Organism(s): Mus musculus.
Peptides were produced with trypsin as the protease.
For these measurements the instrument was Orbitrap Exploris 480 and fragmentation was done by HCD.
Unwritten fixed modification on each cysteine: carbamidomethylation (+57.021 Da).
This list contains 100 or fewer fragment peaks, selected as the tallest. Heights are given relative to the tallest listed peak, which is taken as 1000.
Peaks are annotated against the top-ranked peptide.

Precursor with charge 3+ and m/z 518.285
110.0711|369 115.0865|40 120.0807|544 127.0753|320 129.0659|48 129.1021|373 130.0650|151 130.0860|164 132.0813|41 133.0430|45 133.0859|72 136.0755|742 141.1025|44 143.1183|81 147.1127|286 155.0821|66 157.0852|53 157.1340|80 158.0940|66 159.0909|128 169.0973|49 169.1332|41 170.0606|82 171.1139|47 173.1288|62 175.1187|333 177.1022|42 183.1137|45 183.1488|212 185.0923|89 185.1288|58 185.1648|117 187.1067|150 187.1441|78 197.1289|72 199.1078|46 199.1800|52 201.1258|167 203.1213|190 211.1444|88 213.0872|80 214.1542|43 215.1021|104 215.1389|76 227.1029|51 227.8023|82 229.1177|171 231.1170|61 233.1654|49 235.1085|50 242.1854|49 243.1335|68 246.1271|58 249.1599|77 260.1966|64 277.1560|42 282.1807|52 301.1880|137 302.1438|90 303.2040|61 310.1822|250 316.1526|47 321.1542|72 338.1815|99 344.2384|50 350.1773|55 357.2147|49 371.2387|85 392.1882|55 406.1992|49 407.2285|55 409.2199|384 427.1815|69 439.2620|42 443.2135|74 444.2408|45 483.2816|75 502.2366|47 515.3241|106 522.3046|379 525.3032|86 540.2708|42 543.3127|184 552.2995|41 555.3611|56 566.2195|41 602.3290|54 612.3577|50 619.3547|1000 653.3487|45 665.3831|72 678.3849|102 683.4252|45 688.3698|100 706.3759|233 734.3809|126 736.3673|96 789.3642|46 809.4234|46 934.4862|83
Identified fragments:
- y1 +R, 175.12
- y2 +Y, 338.18
- y3 +A, 409.22
- y4 +L, 522.30
- y5 +P, 619.35
- y5^2+, 310.18
- y6 +D, 734.38
- b2 +KL, 242.19
- b3 +D, 357.21
- b4 +S, 444.24
- b5 +V, 543.31
- b6 +Y, 706.38
- b8 +LD, 934.49
- y1-NH3, 158.09
- y2-NH3, 321.15
- y3-NH3, 392.19
- y5-NH3, 602.33
- b5-H2O, 525.30
- b6-H2O, 688.37
- a6, 678.38
- int PLA, 282.18
- int LDS, 316.15
- imm. Y, 136.08
Leading candidate: KLDSVYLDPLAYR
Probability: 99%
Next best: none
Mods: none
Chemical formula: C72H113N17O21
Theoretical neutral mass: 1551.8297 Da
Matched intensity: 39%
Backbone bonds with an ion: 11 of 12
From protein: Gasdermin-E (Gsdme, Q9Z2D3)
Organism: Mus musculus